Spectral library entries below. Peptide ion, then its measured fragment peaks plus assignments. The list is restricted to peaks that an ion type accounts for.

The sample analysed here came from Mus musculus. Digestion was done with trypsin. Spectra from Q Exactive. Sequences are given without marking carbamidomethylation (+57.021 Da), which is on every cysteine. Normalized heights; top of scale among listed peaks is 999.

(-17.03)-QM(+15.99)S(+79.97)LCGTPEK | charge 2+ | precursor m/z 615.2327
1) [129.101, 456] = y1-H2O+
2) [130.084, 99] = y1-NH3+
3) [147.112, 517] = y1+
4) [195.076, 163] = b2-CH4SO+
5) [199.108, 168] = internal TP
6) [227.101, 188] = internal PE
7) [258.145, 123] = y2-H2O+
8) [259.073, 146] = b2+
9) [328.095, 882] = b3-H3PO4+
10) [373.206, 999] = y3+
11) [441.183, 661] = b4-H3PO4+
12) [513.269, 270] = y5-H2O+
13) [531.278, 293] = y5+
14) [673.300, 177] = y6-H2O+
15) [691.306, 590] = y6+
Match probability: 0.99